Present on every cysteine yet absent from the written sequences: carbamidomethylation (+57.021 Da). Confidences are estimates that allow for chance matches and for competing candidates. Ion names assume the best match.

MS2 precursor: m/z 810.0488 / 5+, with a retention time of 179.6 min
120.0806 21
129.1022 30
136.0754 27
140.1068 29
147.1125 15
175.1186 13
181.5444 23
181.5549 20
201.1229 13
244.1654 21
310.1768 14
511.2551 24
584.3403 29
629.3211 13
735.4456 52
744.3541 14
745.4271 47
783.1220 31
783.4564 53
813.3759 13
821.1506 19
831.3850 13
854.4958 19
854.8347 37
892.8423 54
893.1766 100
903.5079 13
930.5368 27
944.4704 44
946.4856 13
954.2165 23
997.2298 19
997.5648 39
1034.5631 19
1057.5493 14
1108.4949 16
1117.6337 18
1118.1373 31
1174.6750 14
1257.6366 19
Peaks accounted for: y1-H2O+ at 129.1022; imm(Y) at 136.0754; y1+ at 147.1125; internal-SL at 201.1229; y2+ at 310.1768; b13++ at 629.3211; y12++ at 735.4456; b8+ at 744.3541; y19+++ at 745.4271; y20+++ at 783.1220; y20+++ isotope at 783.4564; b9-H2O+ at 813.3759; b9+ at 831.3850; y22+++ at 854.4958; y22+++ isotope at 854.8347; y23+++ at 892.8423; y23+++ isotope at 893.1766; y24+++ at 930.5368; b10+ at 944.4704; y25+++ at 954.2165; y26+++ at 997.2298; y26+++ isotope at 997.5648; b11+ at 1057.5493; y19++ at 1117.6337; y19++ isotope at 1118.1373; b13+ at 1257.6366
Shortlist: {"KEGN(+0.98)ASGVSLLEALDTILPPTRPTDKPLRLPLQDVYK": 0.80}
Observed mass: 4045.208 Da

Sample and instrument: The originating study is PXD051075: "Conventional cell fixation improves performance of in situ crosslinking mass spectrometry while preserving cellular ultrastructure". The study's record names Escherichia coli and Homo sapiens. The proteins were cleaved with trypsin. These are HCD spectra acquired on Orbitrap Eclipse.